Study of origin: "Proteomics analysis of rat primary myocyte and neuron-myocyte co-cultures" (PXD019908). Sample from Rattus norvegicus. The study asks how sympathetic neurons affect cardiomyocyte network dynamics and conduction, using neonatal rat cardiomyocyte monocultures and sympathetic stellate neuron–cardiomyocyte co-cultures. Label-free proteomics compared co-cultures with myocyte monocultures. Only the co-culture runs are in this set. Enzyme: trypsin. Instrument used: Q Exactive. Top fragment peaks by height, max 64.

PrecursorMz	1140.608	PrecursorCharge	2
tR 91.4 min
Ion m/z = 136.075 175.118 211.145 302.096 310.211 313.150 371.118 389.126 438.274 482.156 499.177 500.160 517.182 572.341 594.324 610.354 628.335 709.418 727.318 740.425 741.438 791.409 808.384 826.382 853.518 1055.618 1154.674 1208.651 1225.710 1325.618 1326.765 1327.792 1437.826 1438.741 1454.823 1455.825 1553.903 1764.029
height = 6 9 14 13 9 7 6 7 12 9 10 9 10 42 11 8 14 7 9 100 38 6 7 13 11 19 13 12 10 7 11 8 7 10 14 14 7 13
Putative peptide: N(deam)GESQPLVQTAVTTIPAPTNLK [98%]
Elemental formula: C99H166N26O35
Calculated monoisotopic mass: 2279.2009 Da
Backbone bonds with an ion: 12 of 21
Protein: Fibronectin (Fn1, F1LST1)
Residues: 1708-1729
What each peak is:
572.341	y5
740.425	y7
853.518	y8
1055.618	y10
1154.674	y11
1225.710	y12
1326.765	y13
1454.823	y14
1553.903	y15
1764.029	y17
302.096	b3
389.126	b4
517.182	b5
727.318	b7
826.382	b8
371.118	b4-H2O
499.177	b5-H2O
500.160	b5-NH3
808.384	b8-H2O
211.145	int(PL)
310.211	int(PLV)
313.150	int(SQP)
594.324	int(PAPTNL)
610.354	int(PLVQTA)
1455.825	y14 M+1